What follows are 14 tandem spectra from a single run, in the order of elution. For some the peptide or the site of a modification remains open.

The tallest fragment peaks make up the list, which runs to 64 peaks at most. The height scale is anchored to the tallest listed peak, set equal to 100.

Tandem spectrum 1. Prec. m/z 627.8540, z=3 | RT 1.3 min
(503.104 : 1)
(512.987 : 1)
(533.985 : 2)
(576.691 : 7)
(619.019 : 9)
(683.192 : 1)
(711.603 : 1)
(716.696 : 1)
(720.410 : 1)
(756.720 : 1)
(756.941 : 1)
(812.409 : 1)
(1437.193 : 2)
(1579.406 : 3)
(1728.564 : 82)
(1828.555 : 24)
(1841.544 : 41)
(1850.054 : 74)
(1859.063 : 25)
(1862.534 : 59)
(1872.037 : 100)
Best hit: not identified

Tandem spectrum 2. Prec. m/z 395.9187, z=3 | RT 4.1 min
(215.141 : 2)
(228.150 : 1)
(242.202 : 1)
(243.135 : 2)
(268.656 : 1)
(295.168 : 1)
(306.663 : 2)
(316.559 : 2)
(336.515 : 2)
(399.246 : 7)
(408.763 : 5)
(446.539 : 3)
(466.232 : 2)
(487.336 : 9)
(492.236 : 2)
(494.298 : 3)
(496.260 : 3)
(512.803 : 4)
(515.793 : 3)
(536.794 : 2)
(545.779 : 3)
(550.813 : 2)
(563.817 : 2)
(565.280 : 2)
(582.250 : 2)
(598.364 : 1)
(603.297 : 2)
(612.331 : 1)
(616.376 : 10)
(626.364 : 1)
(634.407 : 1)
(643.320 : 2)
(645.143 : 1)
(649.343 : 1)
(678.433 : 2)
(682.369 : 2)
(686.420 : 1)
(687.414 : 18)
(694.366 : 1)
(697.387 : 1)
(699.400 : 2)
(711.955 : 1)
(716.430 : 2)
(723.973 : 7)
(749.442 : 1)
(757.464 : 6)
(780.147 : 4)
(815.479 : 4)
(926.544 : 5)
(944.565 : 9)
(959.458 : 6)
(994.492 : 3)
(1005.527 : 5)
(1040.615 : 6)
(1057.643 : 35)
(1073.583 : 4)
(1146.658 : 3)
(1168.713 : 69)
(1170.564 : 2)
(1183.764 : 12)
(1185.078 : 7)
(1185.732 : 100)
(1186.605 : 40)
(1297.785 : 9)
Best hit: KLEKAEARLK
Probability: 98%
Backbone bonds with an ion: 6 of 9
Ions assigned:
m/z 399.246: y7-H2O++
m/z 487.336: y4
m/z 598.364: y5-H2O
m/z 616.376: y5
m/z 682.369: b6-NH3
m/z 687.414: y6
m/z 699.400: b6
m/z 926.544: b8
m/z 944.565: y8
m/z 1040.615: y9-NH3
m/z 1057.643: y9
m/z 1185.732: prec

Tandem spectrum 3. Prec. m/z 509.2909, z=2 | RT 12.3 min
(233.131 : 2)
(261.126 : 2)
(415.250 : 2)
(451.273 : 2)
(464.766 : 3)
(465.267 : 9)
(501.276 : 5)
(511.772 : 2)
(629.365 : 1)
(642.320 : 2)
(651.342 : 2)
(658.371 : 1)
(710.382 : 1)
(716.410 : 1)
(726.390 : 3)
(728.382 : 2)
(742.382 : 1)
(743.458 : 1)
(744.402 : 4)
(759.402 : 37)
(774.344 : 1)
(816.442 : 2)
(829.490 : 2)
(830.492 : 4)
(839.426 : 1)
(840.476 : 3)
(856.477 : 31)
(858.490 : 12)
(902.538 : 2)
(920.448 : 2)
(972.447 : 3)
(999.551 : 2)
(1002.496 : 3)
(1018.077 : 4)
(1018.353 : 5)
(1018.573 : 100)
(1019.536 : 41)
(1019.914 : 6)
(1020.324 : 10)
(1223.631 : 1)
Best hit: unassigned

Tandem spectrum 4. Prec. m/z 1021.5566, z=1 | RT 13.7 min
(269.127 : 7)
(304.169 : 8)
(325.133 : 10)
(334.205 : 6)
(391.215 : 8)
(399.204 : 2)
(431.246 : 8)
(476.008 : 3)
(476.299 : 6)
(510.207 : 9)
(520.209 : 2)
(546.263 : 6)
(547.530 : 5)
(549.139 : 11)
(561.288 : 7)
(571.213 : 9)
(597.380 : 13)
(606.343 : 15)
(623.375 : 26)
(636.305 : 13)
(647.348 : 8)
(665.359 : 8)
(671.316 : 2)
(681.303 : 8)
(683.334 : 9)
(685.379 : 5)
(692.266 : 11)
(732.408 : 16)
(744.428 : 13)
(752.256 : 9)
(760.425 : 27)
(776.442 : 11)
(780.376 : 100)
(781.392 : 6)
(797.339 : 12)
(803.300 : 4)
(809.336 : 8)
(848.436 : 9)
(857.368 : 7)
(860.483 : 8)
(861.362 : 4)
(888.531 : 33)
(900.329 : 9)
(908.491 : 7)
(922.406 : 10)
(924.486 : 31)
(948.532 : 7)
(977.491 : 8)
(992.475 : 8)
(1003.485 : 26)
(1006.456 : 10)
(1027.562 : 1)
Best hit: LKPHFHKD
Probability: 98%
Backbone bonds with an ion: 7 of 7
Ions assigned:
m/z 399.204: y3
m/z 476.299: b4
m/z 546.263: y4
m/z 606.343: b5-NH3
m/z 623.375: b5
m/z 647.348: internal PHFHK
m/z 683.334: y5
m/z 760.425: b6
m/z 780.376: y6
m/z 781.392: y6 isotope
m/z 888.531: b7
m/z 908.491: y7

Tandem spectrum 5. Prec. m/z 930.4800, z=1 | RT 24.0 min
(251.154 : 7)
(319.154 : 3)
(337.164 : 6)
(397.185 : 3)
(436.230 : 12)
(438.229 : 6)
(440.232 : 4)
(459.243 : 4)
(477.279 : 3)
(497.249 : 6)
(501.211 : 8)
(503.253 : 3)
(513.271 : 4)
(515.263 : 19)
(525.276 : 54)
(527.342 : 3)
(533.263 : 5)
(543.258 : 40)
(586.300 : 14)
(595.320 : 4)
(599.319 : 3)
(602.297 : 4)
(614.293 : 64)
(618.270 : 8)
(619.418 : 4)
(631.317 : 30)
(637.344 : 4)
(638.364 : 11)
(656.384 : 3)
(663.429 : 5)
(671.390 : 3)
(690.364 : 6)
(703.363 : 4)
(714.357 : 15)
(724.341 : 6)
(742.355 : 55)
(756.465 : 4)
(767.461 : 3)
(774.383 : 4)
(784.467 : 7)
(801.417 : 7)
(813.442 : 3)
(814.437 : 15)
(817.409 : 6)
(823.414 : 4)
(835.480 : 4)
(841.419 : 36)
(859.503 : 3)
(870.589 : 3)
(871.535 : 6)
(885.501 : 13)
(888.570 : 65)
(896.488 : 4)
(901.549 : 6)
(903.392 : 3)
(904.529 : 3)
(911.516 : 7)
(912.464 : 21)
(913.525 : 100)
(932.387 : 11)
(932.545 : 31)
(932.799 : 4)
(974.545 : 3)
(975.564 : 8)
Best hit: EYIHAQVA
Probability: 98%
Backbone bonds with an ion: 7 of 7
Ions assigned:
m/z 337.164: internal HAQ
m/z 436.230: internal HAQV
m/z 515.263: a4
m/z 525.276: y5
m/z 543.258: b4
m/z 586.300: a5
m/z 614.293: b5
m/z 638.364: y6
m/z 714.357: a6
m/z 724.341: b6-H2O
m/z 742.355: b6
m/z 801.417: y7
m/z 823.414: b7-H2O
m/z 841.419: b7
m/z 912.464: prec-H2O

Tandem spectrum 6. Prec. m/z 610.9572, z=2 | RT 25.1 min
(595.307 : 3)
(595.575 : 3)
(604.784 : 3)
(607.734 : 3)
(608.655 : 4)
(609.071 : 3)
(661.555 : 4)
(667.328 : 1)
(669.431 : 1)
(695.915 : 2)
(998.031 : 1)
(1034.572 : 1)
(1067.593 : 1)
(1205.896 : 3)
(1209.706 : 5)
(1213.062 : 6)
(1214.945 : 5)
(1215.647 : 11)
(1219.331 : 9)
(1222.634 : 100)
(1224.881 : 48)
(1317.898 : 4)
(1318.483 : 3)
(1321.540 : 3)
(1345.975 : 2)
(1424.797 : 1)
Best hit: none found

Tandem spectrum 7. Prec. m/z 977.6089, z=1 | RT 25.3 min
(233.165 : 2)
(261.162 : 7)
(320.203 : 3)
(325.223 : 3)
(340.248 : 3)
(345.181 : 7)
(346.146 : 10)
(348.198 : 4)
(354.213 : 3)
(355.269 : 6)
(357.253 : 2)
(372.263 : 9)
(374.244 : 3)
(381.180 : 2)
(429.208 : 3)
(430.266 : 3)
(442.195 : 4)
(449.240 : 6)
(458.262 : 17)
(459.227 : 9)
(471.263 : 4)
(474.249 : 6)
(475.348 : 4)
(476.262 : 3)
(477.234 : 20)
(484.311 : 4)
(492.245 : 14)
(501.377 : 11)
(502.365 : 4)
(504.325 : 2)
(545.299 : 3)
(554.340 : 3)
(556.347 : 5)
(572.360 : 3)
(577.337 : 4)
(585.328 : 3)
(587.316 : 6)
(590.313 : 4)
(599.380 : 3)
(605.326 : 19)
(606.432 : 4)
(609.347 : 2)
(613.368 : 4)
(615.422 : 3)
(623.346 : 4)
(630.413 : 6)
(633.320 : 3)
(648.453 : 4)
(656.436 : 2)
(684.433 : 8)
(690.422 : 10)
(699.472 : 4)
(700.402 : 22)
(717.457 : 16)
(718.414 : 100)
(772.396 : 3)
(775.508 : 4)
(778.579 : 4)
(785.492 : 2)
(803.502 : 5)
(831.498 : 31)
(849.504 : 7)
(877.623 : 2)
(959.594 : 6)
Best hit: LFSEKLLK
Probability: 95%
Backbone bonds with an ion: 6 of 7
Ions assigned:
m/z 233.165: a2
m/z 261.162: b2
m/z 320.203: a3
m/z 345.181: internal SEK
m/z 348.198: b3
m/z 355.269: y3-H2O
m/z 449.240: a4
m/z 458.262: internal SEKL
m/z 459.227: b4-H2O
m/z 477.234: b4
m/z 484.311: internal EKLL
m/z 492.245: internal FSEK
m/z 501.377: y4
m/z 577.337: a5
m/z 587.316: b5-H2O
m/z 605.326: b5
m/z 613.368: y5-NH3
m/z 630.413: y5
m/z 690.422: a6
m/z 700.402: b6-H2O
m/z 717.457: y6
m/z 718.414: b6
m/z 803.502: a7
m/z 831.498: b7
m/z 959.594: prec-H2O

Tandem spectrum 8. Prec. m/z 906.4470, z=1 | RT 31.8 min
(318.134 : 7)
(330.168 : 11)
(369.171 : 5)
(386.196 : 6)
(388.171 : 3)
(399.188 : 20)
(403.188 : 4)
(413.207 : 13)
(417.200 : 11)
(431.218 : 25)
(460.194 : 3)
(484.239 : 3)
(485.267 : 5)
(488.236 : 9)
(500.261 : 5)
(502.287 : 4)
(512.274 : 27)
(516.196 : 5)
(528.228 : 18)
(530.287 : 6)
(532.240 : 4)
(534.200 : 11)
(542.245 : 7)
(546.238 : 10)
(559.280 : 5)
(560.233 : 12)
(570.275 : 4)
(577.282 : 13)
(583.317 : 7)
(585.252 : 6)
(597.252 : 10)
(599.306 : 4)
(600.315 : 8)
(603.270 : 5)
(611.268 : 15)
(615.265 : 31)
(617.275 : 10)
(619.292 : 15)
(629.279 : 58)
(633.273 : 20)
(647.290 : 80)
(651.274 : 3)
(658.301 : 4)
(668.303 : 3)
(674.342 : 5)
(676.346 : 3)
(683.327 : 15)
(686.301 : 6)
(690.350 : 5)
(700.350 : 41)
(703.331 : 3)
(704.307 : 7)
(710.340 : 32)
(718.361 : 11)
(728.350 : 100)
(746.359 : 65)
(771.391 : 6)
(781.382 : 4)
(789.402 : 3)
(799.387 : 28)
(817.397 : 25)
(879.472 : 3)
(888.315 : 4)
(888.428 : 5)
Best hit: SEITDTVAA
Probability: 98%
Backbone bonds with an ion: 6 of 8
Ions assigned:
m/z 318.134: internal TDT
m/z 330.168: b3
m/z 413.207: b4-H2O
m/z 417.200: internal TDTV
m/z 431.218: b4
m/z 528.228: b5-H2O
m/z 546.238: b5
m/z 559.280: y6-H2O
m/z 577.282: y6
m/z 619.292: a6
m/z 629.279: b6-H2O
m/z 647.290: b6
m/z 718.361: a7
m/z 728.350: b7-H2O
m/z 746.359: b7
m/z 789.402: a8
m/z 799.387: b8-H2O
m/z 817.397: b8
m/z 888.428: prec-H2O

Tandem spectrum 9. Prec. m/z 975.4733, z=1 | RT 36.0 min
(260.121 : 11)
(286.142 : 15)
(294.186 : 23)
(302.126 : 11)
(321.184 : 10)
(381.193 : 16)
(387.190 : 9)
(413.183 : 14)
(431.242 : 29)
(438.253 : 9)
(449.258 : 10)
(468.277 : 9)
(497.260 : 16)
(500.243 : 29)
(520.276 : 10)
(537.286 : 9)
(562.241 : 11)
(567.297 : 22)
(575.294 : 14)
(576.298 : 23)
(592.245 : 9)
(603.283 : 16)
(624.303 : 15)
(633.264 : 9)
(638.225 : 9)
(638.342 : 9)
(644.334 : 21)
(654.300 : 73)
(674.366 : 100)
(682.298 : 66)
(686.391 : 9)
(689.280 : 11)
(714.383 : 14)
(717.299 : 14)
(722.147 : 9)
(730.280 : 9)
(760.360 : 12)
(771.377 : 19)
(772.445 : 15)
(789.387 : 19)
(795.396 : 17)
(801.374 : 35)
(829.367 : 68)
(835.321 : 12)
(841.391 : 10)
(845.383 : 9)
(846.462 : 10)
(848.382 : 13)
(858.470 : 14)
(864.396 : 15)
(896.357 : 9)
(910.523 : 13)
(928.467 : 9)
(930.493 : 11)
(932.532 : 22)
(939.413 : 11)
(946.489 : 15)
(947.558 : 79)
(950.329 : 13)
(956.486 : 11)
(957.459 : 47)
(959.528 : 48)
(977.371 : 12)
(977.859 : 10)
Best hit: WDVGSHFK
Probability: 95%
Backbone bonds with an ion: 6 of 7
Ions assigned:
m/z 294.186: y2
m/z 381.193: internal VGSH
m/z 431.242: y3
m/z 575.294: y5
m/z 654.300: a6
m/z 674.366: y6
m/z 682.298: b6
m/z 771.377: y7-H2O
m/z 789.387: y7
m/z 801.374: a7
m/z 829.367: b7
m/z 957.459: prec-H2O

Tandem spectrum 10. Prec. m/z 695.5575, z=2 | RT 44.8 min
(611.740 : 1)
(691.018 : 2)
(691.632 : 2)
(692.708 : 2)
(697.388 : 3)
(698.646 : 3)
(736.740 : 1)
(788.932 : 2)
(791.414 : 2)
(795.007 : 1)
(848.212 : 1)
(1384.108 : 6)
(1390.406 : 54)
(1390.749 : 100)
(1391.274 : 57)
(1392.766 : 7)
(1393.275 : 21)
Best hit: not identified

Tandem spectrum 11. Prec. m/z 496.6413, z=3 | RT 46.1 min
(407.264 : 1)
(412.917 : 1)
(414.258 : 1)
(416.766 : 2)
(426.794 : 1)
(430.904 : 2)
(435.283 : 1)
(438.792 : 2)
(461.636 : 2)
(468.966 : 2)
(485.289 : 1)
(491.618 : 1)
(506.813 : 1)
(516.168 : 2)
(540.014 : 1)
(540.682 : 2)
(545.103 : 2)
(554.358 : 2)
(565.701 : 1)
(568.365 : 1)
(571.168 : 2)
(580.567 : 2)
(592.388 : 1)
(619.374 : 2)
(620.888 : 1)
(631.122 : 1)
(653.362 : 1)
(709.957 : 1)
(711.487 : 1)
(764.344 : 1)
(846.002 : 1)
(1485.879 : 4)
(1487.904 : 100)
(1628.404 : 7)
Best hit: unassigned

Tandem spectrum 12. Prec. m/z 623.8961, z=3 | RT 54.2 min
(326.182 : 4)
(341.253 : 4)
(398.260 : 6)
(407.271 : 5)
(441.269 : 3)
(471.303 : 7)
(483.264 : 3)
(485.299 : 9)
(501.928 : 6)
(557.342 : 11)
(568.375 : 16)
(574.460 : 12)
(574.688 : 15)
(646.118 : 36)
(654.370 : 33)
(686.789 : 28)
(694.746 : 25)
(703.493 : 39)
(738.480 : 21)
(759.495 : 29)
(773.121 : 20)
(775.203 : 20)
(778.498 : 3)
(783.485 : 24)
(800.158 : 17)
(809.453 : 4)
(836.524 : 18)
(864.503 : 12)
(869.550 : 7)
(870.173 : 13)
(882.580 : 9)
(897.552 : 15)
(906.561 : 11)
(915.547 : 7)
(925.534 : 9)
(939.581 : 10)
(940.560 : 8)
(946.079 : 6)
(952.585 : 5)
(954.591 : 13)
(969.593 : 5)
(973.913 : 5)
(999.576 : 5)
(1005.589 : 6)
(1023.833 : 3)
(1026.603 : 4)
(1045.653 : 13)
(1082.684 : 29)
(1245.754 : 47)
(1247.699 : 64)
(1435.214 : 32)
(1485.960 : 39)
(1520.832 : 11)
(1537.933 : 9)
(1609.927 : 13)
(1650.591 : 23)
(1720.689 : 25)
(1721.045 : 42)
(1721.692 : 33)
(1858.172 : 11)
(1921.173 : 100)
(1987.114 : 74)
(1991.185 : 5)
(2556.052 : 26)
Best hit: no peptide assigned

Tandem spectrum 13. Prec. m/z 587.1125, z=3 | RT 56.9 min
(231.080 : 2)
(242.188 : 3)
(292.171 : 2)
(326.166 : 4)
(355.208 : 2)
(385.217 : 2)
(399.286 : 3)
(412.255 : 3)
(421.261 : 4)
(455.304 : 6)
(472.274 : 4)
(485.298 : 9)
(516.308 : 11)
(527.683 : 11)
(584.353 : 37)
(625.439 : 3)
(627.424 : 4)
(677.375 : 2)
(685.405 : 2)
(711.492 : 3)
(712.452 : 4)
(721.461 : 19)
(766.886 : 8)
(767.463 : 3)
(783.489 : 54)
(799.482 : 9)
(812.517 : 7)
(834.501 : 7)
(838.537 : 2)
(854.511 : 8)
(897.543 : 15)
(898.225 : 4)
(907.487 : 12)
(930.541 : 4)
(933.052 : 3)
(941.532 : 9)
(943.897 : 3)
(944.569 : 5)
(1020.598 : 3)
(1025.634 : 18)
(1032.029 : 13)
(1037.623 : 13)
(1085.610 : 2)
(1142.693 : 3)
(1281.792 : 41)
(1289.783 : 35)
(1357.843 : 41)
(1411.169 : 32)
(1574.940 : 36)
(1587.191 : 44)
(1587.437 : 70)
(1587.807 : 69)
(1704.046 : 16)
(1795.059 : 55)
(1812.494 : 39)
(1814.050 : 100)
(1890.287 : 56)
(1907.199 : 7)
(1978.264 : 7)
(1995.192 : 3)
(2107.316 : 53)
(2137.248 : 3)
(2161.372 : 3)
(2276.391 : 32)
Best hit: none found

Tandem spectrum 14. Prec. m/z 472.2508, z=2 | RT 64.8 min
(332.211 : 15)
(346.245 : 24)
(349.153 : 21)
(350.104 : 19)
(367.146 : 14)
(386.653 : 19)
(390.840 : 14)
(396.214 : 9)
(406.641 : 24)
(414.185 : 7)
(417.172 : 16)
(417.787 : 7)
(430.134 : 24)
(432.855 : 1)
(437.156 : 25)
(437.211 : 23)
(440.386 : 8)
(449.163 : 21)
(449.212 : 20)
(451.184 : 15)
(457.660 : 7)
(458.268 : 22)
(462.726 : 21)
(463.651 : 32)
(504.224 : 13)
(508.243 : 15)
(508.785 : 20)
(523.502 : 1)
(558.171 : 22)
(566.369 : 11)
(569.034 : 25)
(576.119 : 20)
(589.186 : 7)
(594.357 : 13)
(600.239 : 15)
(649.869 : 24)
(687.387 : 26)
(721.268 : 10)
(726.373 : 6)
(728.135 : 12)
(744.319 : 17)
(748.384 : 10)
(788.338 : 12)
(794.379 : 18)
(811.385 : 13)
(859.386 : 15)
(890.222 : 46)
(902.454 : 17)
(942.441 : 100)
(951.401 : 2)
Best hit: no peptide assigned

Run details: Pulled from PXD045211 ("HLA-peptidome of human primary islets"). The material is from Homo sapiens. The sample: material: pancreatic islets; clinical group: non-diabetic donor; treatment: none (untreated); extract: HLA class I-bound peptides (W6/32 immunoprecipitation). Was there a digestion step? No, the peptides were measured without protease treatment. Tandem mass spectra were obtained on timsTOF SCP.